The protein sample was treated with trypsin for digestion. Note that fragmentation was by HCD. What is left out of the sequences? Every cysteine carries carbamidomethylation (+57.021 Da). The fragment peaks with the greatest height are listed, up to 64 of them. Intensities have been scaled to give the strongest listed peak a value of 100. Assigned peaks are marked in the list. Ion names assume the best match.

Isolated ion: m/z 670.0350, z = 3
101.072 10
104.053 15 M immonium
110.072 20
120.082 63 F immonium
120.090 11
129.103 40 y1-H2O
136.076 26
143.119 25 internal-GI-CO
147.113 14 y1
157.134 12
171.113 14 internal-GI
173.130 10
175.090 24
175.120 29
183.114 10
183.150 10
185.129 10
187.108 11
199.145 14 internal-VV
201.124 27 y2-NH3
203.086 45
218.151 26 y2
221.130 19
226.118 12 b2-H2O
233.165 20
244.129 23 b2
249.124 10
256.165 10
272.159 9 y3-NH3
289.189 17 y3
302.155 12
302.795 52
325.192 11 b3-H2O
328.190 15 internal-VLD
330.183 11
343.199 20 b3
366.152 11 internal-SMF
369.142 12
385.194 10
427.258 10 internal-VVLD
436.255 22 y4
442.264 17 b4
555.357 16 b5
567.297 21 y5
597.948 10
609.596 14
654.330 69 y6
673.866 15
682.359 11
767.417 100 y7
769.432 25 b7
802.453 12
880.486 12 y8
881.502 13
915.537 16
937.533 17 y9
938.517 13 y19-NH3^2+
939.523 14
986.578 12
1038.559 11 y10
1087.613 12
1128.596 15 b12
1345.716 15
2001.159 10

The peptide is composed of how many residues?
20 residues in total.

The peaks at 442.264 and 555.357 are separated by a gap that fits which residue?
The step is 113.093; leucine or isoleucine (L/I) has residue mass 113.084 and matches it.

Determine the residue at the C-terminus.
K, that is, lysine.

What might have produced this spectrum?
DKVVLDVGSGTGILSMFAAK
Match confidence: 0.99

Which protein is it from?
Protein arginine N-methyltransferase 8 (Prmt8, Q6PAK3, Mus musculus), residues 112 to 131; number of other genes with the same peptide: 2.

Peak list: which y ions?
y1, y2, y3, y4, y5, y6, y7, y8, y9 and y10.

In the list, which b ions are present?
b2, b3, b4, b5, b7 and b12.

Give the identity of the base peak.
What appears at m/z 767.417 is y7, namely the last 7 residues (LSMFAAK), charge 1+.